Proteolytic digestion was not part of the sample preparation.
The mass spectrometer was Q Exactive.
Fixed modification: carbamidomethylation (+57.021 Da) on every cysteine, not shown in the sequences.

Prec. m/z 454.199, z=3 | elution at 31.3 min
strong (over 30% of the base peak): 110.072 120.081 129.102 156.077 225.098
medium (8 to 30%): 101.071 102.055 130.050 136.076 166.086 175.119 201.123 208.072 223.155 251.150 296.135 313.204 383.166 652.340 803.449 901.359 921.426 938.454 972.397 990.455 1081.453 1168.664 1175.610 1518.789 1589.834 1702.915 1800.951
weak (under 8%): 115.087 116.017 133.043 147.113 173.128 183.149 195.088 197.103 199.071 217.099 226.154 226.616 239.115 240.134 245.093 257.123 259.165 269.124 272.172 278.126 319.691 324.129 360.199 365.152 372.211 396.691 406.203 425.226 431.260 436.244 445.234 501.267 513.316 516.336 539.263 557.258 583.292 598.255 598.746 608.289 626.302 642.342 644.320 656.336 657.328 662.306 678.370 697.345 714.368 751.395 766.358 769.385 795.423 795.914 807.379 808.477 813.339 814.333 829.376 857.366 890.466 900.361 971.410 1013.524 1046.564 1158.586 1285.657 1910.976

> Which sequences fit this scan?
SHASPGNRGGCNF
Probability: 99%

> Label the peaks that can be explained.
110.072 [Imm-H] | 120.081 [Imm-F] | 133.043 [Imm-C(cam)] | 166.086 [y1] | 197.103 [a2] | 225.098 [b2] | 269.124 [b6(2+)] | 278.126 [b3-H2O] | 296.135 [b3] | 365.152 [b4-H2O] | 383.166 [b4] | 425.226 [int(PGNR)] | 539.263 [int(PGNRGG)] | 598.255 [b12(2+)] | 807.379 [b8] | 921.426 [b10] | 1081.453 [b11]